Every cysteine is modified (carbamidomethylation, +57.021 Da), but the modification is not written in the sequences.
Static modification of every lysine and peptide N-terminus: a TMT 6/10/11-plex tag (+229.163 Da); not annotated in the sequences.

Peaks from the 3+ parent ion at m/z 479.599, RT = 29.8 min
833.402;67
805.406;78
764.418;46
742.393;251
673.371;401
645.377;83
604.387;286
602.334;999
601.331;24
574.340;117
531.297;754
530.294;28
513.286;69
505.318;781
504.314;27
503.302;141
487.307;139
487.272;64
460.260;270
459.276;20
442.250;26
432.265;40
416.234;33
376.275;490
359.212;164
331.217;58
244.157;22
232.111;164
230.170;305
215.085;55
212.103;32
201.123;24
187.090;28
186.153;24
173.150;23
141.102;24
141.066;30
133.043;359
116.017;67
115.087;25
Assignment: ETAAACVEK
Chance of being right: 0.99
Modified residues: only the fixed ones; Chemical formula: C55[13C]8H107N13[15N]2O20S; Theoretical neutral mass: 1435.7747 Da; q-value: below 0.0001; Observed mass: 1435.775 Da
Fragment ions:
376.275	y1 +K
505.318	y2 +E
604.387	y3 +V
764.418	y4 +C
359.212	b1 +E
460.260	b2 +T
531.297	b3 +A
602.334	b4 +A
673.371	b5 +A
833.402	b6 +C
487.307	y2-H2O
244.157	y2-H2O^2
442.250	b2-H2O
513.286	b3-H2O
331.217	a1
432.265	a2
503.302	a3
574.340	a4
645.377	a5
805.406	a6
133.043	imm C(cam)
230.170	whole tag

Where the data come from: Organism(s): Homo sapiens. Sample details: run type: fraction series; material: cells; fraction: 2. Protease used: trypsin. Instrument: Q Exactive HF, HCD.